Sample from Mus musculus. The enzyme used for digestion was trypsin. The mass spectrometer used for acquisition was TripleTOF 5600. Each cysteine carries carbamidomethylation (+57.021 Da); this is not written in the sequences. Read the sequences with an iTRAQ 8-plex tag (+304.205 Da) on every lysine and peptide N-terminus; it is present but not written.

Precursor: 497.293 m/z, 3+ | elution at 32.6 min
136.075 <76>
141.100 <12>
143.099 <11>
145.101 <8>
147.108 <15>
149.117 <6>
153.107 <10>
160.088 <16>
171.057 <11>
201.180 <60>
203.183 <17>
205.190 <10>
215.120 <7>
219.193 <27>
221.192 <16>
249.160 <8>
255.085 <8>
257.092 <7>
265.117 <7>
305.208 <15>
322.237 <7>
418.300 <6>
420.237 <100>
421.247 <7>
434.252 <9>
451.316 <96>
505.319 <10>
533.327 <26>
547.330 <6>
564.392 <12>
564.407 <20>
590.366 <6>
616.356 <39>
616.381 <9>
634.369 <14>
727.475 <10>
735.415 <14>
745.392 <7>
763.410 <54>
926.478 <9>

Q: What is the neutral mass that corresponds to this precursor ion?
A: Taking the proton mass 1.00728 off the m/z and then multiplying by 3 gives 1488.857 Da.

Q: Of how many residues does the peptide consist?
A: Residues: 7.

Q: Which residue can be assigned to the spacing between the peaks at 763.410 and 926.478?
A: Difference 163.068, in line with tyrosine (Y) (residue mass 163.063).

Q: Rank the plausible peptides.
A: DLTEYLK
Probability correct: 99%

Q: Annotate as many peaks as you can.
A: 420.237 = b1, 451.316 = y1, 136.075 = Imm-Y, 763.410 = b4, 616.356 = b3-H2O, 533.327 = b2, 564.407 = y2, 735.415 = a4, 634.369 = b3, 727.475 = y3, 926.478 = b5, 745.392 = b4-H2O

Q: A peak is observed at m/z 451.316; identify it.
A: m/z 451.316 is labelled y1, which refers to the last residue (K), charge 1+.

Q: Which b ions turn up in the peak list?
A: b1, b2, b3, b4 and b5.

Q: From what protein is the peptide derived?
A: Sister chromatid cohesion protein PDS5 homolog A (Pds5a, Q6A026), residues 359 to 365 (other genes whose proteins hold it: 1).